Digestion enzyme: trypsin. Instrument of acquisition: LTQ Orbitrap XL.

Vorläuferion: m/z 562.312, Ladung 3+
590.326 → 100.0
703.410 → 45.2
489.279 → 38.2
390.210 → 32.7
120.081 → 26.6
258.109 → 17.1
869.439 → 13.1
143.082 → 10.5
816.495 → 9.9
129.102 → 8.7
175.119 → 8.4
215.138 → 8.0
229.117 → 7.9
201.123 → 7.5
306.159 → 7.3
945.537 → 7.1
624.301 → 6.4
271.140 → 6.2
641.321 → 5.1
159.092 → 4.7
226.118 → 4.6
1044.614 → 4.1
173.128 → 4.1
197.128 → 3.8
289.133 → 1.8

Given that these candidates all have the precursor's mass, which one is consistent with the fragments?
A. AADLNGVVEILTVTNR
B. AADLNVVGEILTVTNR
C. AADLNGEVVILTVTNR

Option: A; peptide: AADLNGVVEILTVTNR. Matched b and y ion counts: 12 for A, 10 for B and 9 for C.

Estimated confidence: confident
Marked peaks:
143.082 b2
173.128 TV-CO internal
175.119 y1
197.128 LT-H2O internal
201.123 TV internal
215.138 LT internal
229.117 DL internal
258.109 b3
271.140 NGV internal
390.210 y3
489.279 y4
590.326 y5
624.301 b7-NH3
641.321 b7
703.410 y6
816.495 y7
869.439 b9
945.537 y8
1044.614 y9